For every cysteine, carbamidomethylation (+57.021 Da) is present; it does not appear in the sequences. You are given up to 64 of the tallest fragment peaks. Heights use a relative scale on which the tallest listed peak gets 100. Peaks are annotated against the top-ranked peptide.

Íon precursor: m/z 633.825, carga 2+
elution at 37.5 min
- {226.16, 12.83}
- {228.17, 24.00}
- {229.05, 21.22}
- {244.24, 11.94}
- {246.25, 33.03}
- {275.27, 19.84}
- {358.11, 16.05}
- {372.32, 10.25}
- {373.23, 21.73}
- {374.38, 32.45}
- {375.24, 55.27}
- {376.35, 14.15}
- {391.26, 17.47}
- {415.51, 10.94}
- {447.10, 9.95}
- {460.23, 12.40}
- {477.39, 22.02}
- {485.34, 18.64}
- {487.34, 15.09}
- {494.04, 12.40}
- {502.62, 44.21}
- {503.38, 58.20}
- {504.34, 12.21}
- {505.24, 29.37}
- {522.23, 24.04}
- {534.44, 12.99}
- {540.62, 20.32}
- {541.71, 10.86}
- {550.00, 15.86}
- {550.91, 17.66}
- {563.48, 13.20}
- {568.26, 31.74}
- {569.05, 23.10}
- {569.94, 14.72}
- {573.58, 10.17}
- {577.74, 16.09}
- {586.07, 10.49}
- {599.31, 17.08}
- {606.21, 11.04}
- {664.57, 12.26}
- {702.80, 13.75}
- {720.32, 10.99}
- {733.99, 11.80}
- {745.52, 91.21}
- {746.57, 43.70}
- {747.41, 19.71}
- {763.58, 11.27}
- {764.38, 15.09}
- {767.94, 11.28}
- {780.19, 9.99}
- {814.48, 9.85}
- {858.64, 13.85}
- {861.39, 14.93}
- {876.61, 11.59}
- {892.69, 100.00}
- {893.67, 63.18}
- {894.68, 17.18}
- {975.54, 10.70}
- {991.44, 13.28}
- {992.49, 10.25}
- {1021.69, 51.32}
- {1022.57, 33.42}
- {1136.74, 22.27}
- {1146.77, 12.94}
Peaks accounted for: {"275.27": "y2", "374.38": "y3", "503.38": "y4", "745.52": "y6", "892.69": "y7", "447.10": "y7^2", "1021.69": "y8", "568.26": "y9^2", "246.25": "b2", "375.24": "b3", "522.23": "b4", "764.38": "b6", "228.17": "b2-18", "358.11": "b3-17", "505.24": "b4-17", "975.54": "b8-17", "376.35": "b3 isotope", "746.57": "y6 isotope", "893.67": "y7 isotope", "1022.57": "y8 isotope"}
Candidate peptides:
  MNEFLEEVKK (firm, 99%)
Molecular formula: C56H91N13O18S
Monoisotopic mass: 1265.6326 Da
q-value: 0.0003
Precursor neutral mass: 1265.635 Da
Residues the ladder does not order: L5-E6

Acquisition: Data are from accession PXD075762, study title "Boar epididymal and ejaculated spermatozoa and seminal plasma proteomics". The analysed material came from Sus scrofa domesticus. Sample conditions: strain: Pietrain; material: epididymal spermatozoa; health: mature fertile; fraction: gel band 14; extract: SDS extraction, SDS-PAGE in-gel tryptic digest. Proteolysis: trypsin. Acquisition: CID on LTQ Orbitrap Velos. Low-resolution MS/MS; allow 0.5 m/z on fragment masses.